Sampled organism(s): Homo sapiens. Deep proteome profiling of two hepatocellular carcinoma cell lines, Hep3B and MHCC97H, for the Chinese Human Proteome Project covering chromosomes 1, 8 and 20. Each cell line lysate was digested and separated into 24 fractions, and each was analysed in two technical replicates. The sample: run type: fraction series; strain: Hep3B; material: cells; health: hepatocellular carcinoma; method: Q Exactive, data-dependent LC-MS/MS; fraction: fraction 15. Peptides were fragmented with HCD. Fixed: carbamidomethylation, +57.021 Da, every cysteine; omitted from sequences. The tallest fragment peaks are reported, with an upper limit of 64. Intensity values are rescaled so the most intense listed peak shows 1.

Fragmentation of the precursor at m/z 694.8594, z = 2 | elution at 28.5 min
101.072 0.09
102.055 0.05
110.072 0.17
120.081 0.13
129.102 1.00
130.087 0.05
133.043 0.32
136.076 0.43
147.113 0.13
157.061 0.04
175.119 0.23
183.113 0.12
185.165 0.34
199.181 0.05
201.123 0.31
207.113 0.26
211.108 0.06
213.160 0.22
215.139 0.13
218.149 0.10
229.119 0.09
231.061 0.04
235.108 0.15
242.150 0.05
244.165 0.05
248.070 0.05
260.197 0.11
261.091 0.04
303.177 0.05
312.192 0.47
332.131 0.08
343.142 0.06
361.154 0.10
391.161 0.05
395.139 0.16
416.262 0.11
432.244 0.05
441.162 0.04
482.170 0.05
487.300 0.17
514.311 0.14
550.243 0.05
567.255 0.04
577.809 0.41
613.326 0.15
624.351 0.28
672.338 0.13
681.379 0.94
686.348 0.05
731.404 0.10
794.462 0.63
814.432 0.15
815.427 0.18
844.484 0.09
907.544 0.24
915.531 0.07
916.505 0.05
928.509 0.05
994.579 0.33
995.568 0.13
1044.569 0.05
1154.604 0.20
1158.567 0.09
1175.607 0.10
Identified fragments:
175.119 y1
303.177 y2
416.262 y3
487.300 y4
624.351 y5
681.379 y6
794.462 y7
907.544 y8
994.579 y9
1154.604 y10
577.809 y10++
613.326 y11++
235.108 b2
395.139 b3
482.170 b4
207.113 a2
686.348 precursor-NH3++
183.113 int(SL-H2O)
201.123 int(SL)
242.150 int(LQ)
248.070 int(CS)
343.142 int(CSL-H2O)
361.154 int(CSL)
101.072 imm. Q
110.072 imm. H
133.043 imm. C(cam)
136.076 imm. Y
Suggested sequence: YACSLLGHALQR
Confidence: very high, 99%
Modifications: only the fixed ones
Chemical formula: C60H97N19O17S
Monoisotopic mass: 1387.7031 Da
Error: +0.9 ppm
Intensity explained: 56%
Bond coverage: 11 of 11
From protein: Peroxisomal membrane protein 11B (PEX11B, O96011)
Precursor neutral mass: 1387.704 Da
Order not fixed by the main ion series: none